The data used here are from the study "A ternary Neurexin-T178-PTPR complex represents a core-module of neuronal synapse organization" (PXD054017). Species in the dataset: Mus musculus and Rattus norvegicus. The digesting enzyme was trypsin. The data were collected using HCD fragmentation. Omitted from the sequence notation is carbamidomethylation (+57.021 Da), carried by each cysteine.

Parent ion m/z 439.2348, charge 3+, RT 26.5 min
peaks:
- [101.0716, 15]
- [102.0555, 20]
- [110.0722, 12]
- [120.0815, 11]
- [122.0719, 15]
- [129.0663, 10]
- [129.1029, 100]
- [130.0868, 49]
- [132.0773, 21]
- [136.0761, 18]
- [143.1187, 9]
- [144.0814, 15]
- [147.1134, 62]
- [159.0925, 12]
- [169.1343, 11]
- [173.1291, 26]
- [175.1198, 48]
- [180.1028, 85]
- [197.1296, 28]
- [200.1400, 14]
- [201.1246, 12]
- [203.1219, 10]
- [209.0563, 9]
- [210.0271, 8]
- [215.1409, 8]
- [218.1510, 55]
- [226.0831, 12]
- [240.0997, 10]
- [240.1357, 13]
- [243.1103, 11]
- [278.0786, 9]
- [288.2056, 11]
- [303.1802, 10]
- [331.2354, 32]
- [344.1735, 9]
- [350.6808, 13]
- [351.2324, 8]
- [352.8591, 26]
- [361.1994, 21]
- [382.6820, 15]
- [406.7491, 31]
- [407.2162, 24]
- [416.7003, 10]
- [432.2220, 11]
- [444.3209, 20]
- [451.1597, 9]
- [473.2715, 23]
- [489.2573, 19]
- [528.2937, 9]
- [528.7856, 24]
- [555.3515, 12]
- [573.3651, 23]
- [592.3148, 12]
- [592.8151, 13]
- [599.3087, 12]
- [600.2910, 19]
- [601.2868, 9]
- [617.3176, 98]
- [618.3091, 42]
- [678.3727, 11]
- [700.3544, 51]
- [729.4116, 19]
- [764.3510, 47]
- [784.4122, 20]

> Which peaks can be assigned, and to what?
101.0716: Q immonium | 102.0555: E immonium | 129.1029: y(1)-H2O | 130.0868: y(1)-NH3 | 147.1134: y(1) | 200.1400: y(2)-H2O | 201.1246: y(2)-NH3 | 218.1510: y(2) | 226.0831: b(2)-NH3 | 243.1103: b(2) | 331.2354: y(3) | 351.2324: y(6)++ | 406.7491: y(7)-H2O++ | 444.3209: y(4) | 473.2715: y(8)++ | 528.2937: y(9)-H2O++ | 528.7856: y(9)-NH3++ | 555.3515: y(5)-H2O | 573.3651: y(5) | 592.8151: y(10)-NH3++

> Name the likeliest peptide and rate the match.
NQQDEKELLAK
Conf.: 0.99
Alternative assignments: n/a

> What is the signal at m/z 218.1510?
Assignment for m/z 218.1510: y(2), i.e. the last 2 residues (AK), charge 1+.

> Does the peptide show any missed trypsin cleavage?
1 altogether: after K6.